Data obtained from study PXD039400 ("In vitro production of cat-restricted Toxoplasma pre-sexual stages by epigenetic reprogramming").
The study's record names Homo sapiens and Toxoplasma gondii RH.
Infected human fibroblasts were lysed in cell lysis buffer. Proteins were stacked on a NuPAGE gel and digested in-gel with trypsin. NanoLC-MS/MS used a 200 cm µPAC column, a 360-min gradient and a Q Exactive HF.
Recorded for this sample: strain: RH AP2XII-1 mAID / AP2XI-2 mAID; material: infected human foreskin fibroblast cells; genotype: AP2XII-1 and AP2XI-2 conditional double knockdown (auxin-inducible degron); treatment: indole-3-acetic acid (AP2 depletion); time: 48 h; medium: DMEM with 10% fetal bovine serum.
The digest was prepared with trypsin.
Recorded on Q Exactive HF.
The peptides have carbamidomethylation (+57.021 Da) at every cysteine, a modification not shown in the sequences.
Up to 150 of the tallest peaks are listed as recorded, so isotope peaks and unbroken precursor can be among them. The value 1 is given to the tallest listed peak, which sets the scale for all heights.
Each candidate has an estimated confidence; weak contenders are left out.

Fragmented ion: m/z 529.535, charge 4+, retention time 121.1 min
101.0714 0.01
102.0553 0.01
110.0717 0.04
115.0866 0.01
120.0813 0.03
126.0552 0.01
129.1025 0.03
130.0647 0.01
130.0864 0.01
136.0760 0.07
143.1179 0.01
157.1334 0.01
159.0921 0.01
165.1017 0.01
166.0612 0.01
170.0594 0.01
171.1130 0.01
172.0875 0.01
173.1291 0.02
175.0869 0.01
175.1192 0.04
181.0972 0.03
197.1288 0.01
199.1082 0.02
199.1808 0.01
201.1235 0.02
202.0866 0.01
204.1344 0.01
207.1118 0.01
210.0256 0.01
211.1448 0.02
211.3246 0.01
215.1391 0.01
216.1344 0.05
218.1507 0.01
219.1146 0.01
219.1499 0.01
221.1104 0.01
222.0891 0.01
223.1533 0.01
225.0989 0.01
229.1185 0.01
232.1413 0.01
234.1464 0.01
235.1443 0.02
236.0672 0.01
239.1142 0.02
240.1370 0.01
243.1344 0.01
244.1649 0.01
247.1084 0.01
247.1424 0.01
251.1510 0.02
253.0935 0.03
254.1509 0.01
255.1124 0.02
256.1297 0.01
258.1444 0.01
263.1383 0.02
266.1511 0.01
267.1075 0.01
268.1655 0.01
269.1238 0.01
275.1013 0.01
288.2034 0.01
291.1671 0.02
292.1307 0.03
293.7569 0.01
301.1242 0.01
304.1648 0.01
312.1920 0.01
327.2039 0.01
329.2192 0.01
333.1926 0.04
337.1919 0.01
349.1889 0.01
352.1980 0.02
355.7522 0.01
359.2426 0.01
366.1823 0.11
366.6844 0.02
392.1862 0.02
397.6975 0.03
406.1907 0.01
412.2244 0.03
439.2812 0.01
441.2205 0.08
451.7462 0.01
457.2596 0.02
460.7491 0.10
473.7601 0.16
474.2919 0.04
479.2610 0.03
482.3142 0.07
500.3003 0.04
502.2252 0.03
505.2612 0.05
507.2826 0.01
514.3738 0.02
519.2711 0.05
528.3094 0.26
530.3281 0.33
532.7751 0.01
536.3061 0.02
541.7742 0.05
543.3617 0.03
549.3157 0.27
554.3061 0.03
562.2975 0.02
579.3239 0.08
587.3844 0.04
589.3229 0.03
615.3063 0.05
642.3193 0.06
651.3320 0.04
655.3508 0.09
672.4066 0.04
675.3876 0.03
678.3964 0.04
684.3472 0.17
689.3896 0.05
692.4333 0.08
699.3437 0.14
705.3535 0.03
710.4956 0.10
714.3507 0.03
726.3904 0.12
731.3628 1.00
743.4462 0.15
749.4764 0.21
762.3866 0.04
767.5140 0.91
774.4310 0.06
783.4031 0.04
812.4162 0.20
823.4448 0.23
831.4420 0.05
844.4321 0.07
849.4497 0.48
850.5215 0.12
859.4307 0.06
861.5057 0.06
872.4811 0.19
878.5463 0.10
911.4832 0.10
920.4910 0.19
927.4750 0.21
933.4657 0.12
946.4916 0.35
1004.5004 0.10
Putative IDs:
#1 DHIHLDLTHLPPATLHER (confidence 0.99)
Modified residues: none; Formula: C94H147N29O27; Theoretical neutral mass: 2114.1021 Da; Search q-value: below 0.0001; Protein: Succinate dehydrogenase [ubiquinone] flavoprotein subunit, mitochondrial (BN1205_030210, B9PZU5); Location: 378-395; Order not shown by the fragments: D1-H2, H4-L7, T8-H9
Peak assignments: 102.0553 [immonium E], 110.0717 [immonium H], 175.1192 [y(1)+], 221.1104 [y(3)++], 225.0989 [a(2)+], 253.0935 [b(2)+], 304.1648 [y(2)+], 366.1823 [b(3)+], 412.2244 [y(7)++], 441.2205 [y(3)+], 451.7462 [y(8)-H2O++], 460.7491 [y(8)++], 541.7742 [b(9)++], 554.3061 [y(4)+], 655.3508 [y(5)+], 726.3904 [y(6)+], 823.4448 [y(7)+], 844.4321 [b(7)+], 920.4910 [y(8)+], 927.4750 [b(8)-H2O+]